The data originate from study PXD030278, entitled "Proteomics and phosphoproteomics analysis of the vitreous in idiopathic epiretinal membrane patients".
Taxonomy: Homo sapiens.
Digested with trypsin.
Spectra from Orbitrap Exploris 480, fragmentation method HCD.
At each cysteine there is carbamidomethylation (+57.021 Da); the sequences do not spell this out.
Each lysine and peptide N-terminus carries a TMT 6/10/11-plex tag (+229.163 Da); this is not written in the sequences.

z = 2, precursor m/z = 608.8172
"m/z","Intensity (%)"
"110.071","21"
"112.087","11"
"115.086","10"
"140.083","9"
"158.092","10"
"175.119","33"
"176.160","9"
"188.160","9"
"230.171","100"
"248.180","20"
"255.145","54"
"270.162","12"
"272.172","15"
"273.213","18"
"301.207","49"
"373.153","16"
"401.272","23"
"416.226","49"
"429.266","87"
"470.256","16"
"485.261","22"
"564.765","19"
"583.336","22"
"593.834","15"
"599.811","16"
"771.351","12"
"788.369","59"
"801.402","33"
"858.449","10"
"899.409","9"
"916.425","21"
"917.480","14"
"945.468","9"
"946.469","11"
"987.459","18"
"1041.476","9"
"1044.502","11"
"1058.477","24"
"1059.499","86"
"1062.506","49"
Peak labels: 112.087: imm R-NH3 | 158.092: y1-NH3 | 175.119: y1 | 230.171: tag ion | 255.145: y2-NH3 | 272.172: y2 | 273.213: a1 | 301.207: b1 | 373.153: int PGW[+31.9898] | 401.272: a2 | 416.226: y4 | 429.266: b2 | 583.336: b4 | 599.811: parent-H2O++ | 771.351: y7-NH3 | 788.369: y7 | 801.402: b5 | 899.409: y8-NH3 | 916.425: y8 | 945.468: b7
Top hit: AQPGW[+31.9898]GSPR - 90%
Modifications: dioxidation on W5
Error: -0.1 ppm
Share of listed intensity explained: 62%
Cleavages seen: 6 of 8
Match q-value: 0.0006
From protein: Latent-transforming growth factor beta-binding protein 2 (LTBP2, Q14767)
Residues: 88-96
Protein's organism: Homo sapiens
Measured neutral mass: 1215.620 Da
Order not shown by the fragments: P3-G4, G6-S7